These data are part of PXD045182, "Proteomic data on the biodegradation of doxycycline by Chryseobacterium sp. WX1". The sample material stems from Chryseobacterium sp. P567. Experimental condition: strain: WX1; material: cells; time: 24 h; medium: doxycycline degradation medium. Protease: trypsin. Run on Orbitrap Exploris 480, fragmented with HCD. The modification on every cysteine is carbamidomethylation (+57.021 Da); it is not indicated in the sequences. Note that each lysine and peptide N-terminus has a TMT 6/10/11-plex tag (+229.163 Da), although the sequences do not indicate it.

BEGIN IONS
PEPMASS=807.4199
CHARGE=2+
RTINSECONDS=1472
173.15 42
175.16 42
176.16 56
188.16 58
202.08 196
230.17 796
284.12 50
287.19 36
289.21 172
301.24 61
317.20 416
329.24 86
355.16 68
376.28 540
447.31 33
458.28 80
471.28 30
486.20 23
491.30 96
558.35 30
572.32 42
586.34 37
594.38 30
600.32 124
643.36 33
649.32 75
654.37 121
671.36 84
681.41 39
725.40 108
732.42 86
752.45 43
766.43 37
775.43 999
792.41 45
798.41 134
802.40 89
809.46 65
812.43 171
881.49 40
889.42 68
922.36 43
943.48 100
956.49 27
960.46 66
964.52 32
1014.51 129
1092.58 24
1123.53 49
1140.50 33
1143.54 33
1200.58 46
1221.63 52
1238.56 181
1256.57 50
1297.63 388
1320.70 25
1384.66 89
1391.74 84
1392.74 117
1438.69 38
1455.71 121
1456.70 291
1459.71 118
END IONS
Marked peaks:
230.17 → whole tag
284.12 → PGE internal
289.21 → a1
317.20 → b1
355.16 → PGEA internal
376.28 → y1
471.28 → b3
486.20 → PGEAM internal
491.30 → y2
572.32 → a4
600.32 → b4
643.36 → a5
649.32 → y10^2+
654.37 → y3
671.36 → b5
725.40 → y4
798.41 → p-18^2+
802.40 → b6
812.43 → y5
889.42 → b7
943.48 → y6
960.46 → b8
1014.51 → y7
1123.53 → b9
1200.58 → y9
1238.56 → b10
1297.63 → y10
Hits:
  SPGEAMSAYDK: 90%
Modifications: only the fixed ones
Chemical formula: C64[13C]8H114N14[15N]2O23S
Calculated monoisotopic mass: 1612.8173 Da
Intensity explained: 56%
Bond coverage: 10 of 10
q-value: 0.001